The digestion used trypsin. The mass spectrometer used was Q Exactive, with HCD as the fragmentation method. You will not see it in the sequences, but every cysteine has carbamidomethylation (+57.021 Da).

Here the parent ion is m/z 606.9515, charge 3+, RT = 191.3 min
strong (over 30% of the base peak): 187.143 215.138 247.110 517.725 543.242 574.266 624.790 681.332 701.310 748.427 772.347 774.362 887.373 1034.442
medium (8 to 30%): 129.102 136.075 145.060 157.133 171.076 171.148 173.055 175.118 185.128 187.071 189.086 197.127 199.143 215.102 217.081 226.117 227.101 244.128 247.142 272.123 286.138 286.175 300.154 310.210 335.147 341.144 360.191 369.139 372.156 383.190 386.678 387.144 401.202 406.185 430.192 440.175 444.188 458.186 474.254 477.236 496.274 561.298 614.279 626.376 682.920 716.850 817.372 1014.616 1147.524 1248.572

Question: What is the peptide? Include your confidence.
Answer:
  N(deam)GVDAITLFDASAHACR	confident, 98%

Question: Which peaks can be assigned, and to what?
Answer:
145.060	a2
157.133	internal AI-CO
173.055	b2
175.118	y1
185.128	internal AI
187.071	internal DA
187.143	internal IT-CO
197.127	internal IT-H2O
215.102	internal VD
215.138	internal IT
244.128	a3
272.123	b3
286.138	internal VDA
286.175	internal AIT
300.154	internal DAI
335.147	y2
369.139	b4-H2O
386.678	y7²⁺
401.202	internal DAIT
406.185	y3
430.192	a5
440.175	b5-H2O
444.188	y8²⁺
458.186	b5
517.725	y9²⁺
543.242	y4
574.266	y10²⁺
614.279	y5
624.790	y11²⁺
681.332	y12²⁺
701.310	y6
716.850	y13²⁺
772.347	y7
774.362	y14²⁺
887.373	y8
1034.442	y9
1147.524	y10
1248.572	y11